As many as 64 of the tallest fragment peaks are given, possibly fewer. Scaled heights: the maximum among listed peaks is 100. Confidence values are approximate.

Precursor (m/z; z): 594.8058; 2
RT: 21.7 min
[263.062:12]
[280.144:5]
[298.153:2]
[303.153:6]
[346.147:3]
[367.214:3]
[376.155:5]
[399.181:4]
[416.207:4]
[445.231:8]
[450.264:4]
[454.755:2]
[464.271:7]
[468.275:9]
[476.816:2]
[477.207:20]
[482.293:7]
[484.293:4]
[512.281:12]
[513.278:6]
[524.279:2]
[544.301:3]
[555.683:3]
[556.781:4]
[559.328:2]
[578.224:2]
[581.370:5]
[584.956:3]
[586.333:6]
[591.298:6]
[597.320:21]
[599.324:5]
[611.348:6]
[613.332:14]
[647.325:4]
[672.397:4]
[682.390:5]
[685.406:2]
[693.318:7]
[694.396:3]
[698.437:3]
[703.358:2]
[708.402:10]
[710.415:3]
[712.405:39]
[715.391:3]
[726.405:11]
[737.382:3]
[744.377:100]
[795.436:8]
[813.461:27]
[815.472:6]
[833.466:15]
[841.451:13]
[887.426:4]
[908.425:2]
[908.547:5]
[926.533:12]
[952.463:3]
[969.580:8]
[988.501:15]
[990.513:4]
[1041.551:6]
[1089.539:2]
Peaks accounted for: 744.377 (y7), 712.405 (b7), 813.461 (b8), 597.320 (int. PGITID), 988.501 (y9), 613.332 (int. PFPGIT), 926.533 (b9), 795.436 (b8-H2O), 1041.551 (b10), 599.324 (b6), 647.325 (y6), 694.396 (b7-H2O), 1089.539 (y10), 524.279 (b5-H2O)
Rank 1: VTPFPGITIDE (99%)
Modified residues: none
Calculated mass: 1187.6074 Da
Precursor error: -8.7 ppm
Explained intensity: 48%
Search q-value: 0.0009
Source protein: Dihydrolipoyl dehydrogenase, mitochondrial (dld-1, O17953)
Protein positions: 173-183
Species: Caenorhabditis elegans
Stretches of unproven order: P3-F4

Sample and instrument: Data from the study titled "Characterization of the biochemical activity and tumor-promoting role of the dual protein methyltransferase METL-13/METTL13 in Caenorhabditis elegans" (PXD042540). Derived from Caenorhabditis elegans. Cleaved with Glu-C.